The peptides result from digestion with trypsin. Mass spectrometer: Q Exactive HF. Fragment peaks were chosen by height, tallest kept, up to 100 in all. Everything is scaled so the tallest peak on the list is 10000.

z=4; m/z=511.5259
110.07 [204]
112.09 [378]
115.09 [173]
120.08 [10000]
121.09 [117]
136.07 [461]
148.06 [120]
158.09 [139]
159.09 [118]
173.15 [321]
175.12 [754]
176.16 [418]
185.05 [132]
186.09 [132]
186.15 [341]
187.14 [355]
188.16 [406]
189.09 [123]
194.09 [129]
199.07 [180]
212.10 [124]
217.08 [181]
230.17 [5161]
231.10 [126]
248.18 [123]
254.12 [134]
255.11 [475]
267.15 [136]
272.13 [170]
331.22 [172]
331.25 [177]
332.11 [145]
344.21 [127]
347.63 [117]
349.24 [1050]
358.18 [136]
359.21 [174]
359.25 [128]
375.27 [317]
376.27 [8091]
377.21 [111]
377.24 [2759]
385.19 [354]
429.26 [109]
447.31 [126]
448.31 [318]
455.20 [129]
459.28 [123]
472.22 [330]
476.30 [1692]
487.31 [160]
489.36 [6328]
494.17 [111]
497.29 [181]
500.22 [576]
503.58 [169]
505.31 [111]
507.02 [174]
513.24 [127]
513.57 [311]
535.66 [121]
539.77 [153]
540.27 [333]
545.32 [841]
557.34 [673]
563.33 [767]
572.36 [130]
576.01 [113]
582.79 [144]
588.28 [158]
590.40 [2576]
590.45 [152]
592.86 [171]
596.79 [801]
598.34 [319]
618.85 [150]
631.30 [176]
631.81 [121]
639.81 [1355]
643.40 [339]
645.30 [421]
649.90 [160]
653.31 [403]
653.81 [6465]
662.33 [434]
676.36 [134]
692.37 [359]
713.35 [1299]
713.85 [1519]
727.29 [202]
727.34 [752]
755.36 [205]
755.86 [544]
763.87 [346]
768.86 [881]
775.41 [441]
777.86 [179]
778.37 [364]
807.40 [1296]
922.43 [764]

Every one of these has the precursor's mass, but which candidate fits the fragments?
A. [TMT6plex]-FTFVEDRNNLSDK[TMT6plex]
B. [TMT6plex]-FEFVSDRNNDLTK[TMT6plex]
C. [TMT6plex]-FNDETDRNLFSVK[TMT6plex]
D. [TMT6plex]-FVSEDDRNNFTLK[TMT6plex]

Final answer: D, [TMT6plex]-FVSEDDRNNFTLK[TMT6plex].

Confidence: confident, 99%
Ion assignments: {"112.09": "imm(R-NH3)", "120.08": "imm(F)", "189.09": "int. SE-CO", "199.07": "int. SE-H2O", "217.08": "int. SE", "230.17": "intact tag", "272.13": "int. DR", "332.11": "int. SED", "349.24": "a1", "359.25": "y1-NH3", "376.27": "y1", "377.24": "b1", "385.19": "int. RNN", "448.31": "a2", "476.30": "b2", "489.36": "y2", "500.22": "int. DRNN", "507.02": "parent-H2O^4", "539.77": "b7^2", "545.32": "b3-H2O", "563.33": "b3", "588.28": "b8-NH3^2", "590.40": "y3", "596.79": "b8^2", "618.85": "y8^2", "645.30": "b9-NH3^2", "653.81": "b9^2", "676.36": "y9^2", "692.37": "b4", "727.34": "b10^2", "768.86": "b11-H2O^2", "777.86": "b11^2", "807.40": "b5", "922.43": "b6"}